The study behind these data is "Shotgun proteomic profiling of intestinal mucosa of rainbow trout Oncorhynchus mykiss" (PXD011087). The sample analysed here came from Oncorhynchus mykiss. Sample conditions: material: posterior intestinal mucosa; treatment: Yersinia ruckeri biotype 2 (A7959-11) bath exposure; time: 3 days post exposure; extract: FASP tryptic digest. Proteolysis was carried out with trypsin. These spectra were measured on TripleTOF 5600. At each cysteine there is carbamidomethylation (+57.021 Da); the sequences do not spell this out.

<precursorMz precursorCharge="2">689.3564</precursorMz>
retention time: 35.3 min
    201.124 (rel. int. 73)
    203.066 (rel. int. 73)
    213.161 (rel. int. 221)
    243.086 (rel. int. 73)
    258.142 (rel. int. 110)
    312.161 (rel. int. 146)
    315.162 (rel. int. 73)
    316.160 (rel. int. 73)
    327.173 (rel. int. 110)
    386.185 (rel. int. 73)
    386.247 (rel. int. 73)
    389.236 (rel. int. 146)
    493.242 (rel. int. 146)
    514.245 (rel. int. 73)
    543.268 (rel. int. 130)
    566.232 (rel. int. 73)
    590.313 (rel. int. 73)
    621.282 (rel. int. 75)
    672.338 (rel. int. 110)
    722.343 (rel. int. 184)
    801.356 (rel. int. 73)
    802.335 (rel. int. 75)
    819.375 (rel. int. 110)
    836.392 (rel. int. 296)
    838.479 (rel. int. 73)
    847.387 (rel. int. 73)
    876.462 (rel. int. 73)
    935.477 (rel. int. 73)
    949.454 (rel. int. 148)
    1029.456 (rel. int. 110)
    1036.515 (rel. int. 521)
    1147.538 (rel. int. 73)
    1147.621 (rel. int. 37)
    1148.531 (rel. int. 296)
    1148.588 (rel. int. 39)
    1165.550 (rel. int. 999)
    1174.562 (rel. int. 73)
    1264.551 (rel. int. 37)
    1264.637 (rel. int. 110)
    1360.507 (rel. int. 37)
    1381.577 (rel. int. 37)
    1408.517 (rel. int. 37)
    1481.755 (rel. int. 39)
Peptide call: IVESLNTQMQSK (99%)
Mods: none
Calculated mass: 1376.6970 Da
Mass error: +0.9 ppm
Matched intensity: 55%
Cleavages seen: 6 of 11
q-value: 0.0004
Neutral mass: 1376.698 Da
Marked peaks: SL internal at 201.124 | b2 at 213.161 | y4 at 493.242 | y6 at 722.343 | y7-NH3 at 819.375 | y7 at 836.392 | y9 at 1036.515 | y10-H2O at 1147.538 | y10-NH3 at 1148.531 | y10 at 1165.550 | y11 at 1264.637